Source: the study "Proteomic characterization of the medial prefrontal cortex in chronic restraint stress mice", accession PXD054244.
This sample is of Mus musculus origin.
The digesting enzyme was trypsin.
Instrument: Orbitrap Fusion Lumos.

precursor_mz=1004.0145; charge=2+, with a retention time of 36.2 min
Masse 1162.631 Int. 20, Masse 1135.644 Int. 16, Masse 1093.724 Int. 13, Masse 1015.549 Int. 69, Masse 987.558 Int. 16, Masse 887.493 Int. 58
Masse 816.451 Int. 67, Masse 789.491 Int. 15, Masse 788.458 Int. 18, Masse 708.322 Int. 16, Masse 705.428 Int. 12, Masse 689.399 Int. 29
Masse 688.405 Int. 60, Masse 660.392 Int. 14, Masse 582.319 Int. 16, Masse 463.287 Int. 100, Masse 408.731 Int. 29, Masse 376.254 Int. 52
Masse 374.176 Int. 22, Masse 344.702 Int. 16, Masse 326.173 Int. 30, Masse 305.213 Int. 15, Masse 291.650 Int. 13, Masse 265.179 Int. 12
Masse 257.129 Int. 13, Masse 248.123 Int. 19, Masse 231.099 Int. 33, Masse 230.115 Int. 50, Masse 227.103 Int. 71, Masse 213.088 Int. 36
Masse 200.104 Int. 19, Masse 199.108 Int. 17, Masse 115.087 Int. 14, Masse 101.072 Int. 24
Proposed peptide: (tmtpro)-ASPQQAQFPEVGSGAQT (confident)
Formula: C80[13C]7H136N22[15N]2O30
Monoisotopic mass: 2006.0030 Da
Precursor mass error: +5.7 ppm
Explained intensity: 72%
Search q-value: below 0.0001
Observed mass: 2006.014 Da
Order not shown by the fragments: P3-Q4, P9-A15, Q16-T17
What each peak is: 101.072: immonium Q, 199.108: internal PE-CO, 200.104: internal QA, 227.103: internal PE, 230.115: y2-H2O, 231.099: y2-NH3, 248.123: y2, 305.213: tag ion, 326.173: internal PEV, 376.254: b1, 463.287: b2, 688.405: b4, 788.458: a5, 816.451: b5, 887.493: b6, 987.558: a7, 1015.549: b7, 1162.631: b8